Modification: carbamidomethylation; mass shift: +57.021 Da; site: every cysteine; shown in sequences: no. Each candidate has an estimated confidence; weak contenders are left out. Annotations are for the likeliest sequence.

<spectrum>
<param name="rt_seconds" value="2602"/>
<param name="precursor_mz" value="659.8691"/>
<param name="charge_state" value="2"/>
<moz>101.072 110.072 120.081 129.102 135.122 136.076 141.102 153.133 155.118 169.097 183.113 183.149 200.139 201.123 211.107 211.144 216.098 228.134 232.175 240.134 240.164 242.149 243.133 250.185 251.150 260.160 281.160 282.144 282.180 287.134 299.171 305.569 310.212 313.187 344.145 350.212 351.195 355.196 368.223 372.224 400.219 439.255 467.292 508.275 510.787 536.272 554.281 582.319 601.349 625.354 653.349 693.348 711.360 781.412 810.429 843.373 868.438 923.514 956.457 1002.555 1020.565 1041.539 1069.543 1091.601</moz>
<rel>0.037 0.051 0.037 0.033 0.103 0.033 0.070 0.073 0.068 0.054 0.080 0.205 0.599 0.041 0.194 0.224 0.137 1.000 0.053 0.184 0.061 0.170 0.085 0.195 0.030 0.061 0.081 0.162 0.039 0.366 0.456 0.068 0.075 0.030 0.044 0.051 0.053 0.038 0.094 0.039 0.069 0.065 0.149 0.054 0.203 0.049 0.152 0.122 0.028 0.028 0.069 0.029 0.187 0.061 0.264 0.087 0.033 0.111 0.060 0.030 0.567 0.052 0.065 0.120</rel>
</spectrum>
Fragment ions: 153.133 y1+; 240.164 y2+; 368.223 y3+; 467.292 y4+; 582.319 y5+; 711.360 y6+; 810.429 y7+; 923.514 y8+; 1020.565 y9+; 510.787 y9++; 1091.601 y10+; 228.134 b2+; 299.171 b3+; 135.122 y1-H2O+; 350.212 y3-H2O+; 351.195 y3-NH3+; 693.348 y6-H2O+; 1002.555 y9-H2O+; 211.107 b2-NH3+; 281.160 b3-H2O+; 282.144 b3-NH3+; 200.139 a2+; 141.102 int. AP-CO; 169.097 int. AP; 183.149 int. PL-CO; 211.144 int. PL; 216.098 int. QS; 282.180 int. LAP; 310.212 int. PLV; 344.145 int. VED; 439.255 int. PLVE; 554.281 int. PLVED; 653.349 int. PLVEDV; 101.072 immonium Q
Proposed peptide: NLAPLVEDVQSK(+6.02) (prob. 99%)
Modifications: a heavy SILAC label on K12; Theoretical neutral mass: 1317.7236 Da; Precursor error: +0.1 ppm; Intensity explained: 72%; Backbone bonds with an ion: 10 of 11; From protein: Apolipoprotein A-IV (Apoa4, P06728); Residues the ladder does not order: N1-L2

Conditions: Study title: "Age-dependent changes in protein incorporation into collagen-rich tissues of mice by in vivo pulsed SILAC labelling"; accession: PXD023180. The sample analysed here came from Mus musculus. Sample conditions: treatment: pulsed SILAC heavy lysine diet. Proteolysis was carried out with trypsin. The technique used to fragment the peptides was HCD.